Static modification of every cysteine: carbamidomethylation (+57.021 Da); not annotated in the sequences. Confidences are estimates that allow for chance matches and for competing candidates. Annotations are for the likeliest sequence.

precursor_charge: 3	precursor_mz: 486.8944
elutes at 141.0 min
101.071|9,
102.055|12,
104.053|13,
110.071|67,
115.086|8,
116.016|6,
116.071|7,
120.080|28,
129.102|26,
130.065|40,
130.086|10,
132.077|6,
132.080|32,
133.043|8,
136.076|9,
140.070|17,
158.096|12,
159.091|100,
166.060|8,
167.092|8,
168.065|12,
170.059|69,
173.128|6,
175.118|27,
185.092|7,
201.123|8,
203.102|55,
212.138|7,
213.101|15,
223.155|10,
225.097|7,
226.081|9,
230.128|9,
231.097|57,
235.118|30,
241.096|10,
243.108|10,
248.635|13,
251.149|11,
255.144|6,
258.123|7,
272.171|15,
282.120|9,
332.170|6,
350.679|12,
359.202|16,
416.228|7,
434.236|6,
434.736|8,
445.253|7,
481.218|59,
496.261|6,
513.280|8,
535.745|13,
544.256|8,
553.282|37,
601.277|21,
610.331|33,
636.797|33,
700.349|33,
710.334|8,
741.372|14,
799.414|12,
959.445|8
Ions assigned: y1 +R = 175.12, y2 +P = 272.17, y3 +S = 359.20, y4 +H = 496.26, y4^2 = 248.64, y5 +G = 553.28, y6 +F = 700.35, y6^2 = 350.68, y7 +V = 799.41, y8 +C = 959.45, y9^2 +Q = 544.26, y10^2 +N = 601.28, y11^2 +A = 636.80, b2 +WA = 258.12, y2-17 = 255.14, y9-17^2 = 535.75, a2 = 230.13, precursor-17^3 = 481.22, internal-SP = 185.09, internal-HS = 225.10, internal-NQ = 243.11, internal-GHS = 282.12, immonium Q = 101.07, immonium H = 110.07, immonium F = 120.08, immonium C(cam) = 133.04, immonium W = 159.09
Peptide call: WANQCVFGHSPR 99%
Modifications: only the fixed ones
Elemental formula: C64H91N21O17S
Monoisotopic mass: 1457.6623 Da
Explained intensity: 49%
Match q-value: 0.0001
Precursor neutral mass: 1457.661 Da
Residues the ladder does not order: none

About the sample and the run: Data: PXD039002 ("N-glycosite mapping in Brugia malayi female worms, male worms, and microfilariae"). Source organism: Brugia malayi. Experimental condition: material: whole worms; time: adult male; treatment: PNGase F deglycosylation in 18O water; extract: total tryptic peptides (no enrichment). Enzymatic digestion was performed using trypsin. The instrument in this experiment was Q Exactive.